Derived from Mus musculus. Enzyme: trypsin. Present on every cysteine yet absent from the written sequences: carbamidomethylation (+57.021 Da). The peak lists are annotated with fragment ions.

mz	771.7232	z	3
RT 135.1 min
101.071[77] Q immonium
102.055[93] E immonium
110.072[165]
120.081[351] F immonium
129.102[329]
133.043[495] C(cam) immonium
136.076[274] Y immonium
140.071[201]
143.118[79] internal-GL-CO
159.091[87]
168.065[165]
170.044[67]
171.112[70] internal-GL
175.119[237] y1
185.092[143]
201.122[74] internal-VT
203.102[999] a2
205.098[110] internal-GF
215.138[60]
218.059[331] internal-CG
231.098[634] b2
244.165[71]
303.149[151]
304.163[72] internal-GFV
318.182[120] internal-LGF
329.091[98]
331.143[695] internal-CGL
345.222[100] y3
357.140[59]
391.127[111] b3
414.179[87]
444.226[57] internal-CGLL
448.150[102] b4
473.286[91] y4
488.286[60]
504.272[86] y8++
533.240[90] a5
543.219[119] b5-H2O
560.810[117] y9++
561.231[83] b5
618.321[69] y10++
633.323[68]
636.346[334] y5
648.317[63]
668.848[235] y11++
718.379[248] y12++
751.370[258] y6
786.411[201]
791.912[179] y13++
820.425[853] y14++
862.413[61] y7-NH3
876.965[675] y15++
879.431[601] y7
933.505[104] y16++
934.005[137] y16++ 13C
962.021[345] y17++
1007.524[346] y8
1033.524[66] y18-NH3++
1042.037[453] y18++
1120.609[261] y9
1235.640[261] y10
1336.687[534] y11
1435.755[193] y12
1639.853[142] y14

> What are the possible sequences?
* TECGLLGFVTDLKQDYQAVR (firm)

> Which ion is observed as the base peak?
The signal at m/z 203.102 corresponds to a2, namely the first 2 residues (TE), charge 1+, minus CO.